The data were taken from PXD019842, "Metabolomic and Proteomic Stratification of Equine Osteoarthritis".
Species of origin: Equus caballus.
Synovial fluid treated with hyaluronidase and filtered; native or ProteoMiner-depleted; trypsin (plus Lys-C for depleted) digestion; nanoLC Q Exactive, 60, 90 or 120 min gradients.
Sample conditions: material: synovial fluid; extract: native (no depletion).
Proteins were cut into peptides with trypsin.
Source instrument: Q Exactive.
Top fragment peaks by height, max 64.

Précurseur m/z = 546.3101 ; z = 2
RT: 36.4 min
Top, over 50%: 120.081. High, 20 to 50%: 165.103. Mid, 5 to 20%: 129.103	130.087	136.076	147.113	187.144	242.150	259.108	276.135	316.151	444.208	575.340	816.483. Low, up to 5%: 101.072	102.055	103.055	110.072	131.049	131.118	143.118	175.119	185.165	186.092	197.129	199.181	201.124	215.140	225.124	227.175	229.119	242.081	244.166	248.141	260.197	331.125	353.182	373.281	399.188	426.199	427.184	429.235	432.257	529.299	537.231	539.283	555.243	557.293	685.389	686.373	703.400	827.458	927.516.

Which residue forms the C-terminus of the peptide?
K, that is, lysine.

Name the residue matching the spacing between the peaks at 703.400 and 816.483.
Subtraction gives 113.083, which matches the residue mass of leucine or isoleucine (L/I) (113.084).

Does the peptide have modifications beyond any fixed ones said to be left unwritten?
None.

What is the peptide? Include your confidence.
1. FQLQSDLLK [99%]

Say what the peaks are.
120.081 Imm-F, 276.135 b2, 129.103 y1-H2O, 816.483 y7, 147.113 y1, 259.108 b2-NH3, 575.340 y5, 444.208 int. LQSD, 316.151 int. SDL, 130.087 y1-NH3, 242.150 int. QL, 201.124 int. DL-CO, 260.197 y2, 331.125 int. QSD, 373.281 y3, 101.072 Imm-Q, 686.373 y6-NH3, 229.119 int. DL, 703.400 y6, 927.516 y8-NH3, 429.235 int. SDLL, 199.181 int. LL-CO, 248.141 a2, 685.389 y6-H2O, 227.175 int. LL